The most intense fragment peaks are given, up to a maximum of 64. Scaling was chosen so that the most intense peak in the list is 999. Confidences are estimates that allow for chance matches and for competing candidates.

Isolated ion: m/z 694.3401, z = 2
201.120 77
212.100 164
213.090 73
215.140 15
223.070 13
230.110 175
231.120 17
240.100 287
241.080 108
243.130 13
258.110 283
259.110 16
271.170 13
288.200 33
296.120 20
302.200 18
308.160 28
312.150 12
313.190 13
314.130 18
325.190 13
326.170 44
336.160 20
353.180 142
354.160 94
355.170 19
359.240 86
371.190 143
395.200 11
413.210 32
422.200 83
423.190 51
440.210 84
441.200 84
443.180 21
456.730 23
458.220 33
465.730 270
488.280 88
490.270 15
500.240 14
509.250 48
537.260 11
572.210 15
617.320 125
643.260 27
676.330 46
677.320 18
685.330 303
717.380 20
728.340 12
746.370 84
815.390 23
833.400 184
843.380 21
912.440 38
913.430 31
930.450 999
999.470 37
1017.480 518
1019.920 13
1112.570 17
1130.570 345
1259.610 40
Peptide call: QELSPSEEEALR
ID confidence: very strong, 99%
Chemical formula: C57H94N16O24
Matched intensity: 84%
Stretches of unproven order: L11-R12
Annotated peaks: 230.110: a2 | 240.100: b2-H2O | 241.080: b2-NH3 | 258.110: b2 | 288.200: y2 | 353.180: b3-H2O | 354.160: b3-NH3 | 359.240: y3 | 371.190: b3 | 440.210: b4-H2O | 441.200: b4-NH3 | 443.180: int(PSEE) | 456.730: y8-H2O 2+ | 458.220: b4 | 465.730: y8 2+ | 488.280: y4 | 500.240: y9-H2O 2+ | 509.250: y9 2+ | 537.260: b5-H2O | 617.320: y5 | 643.260: int(PSEEEA) | 685.330: p-H2O 2+ | 746.370: y6 | 815.390: y7-H2O | 833.400: y7 | 912.440: y8-H2O | 913.430: y8-NH3 | 930.450: y8 | 999.470: y9-H2O | 1017.480: y9 | 1112.570: y10-H2O | 1130.570: y10 | 1259.610: y11

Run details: The sample was taken from Rattus norvegicus. The digesting enzyme was trypsin. The instrument used was Q Exactive HF-X.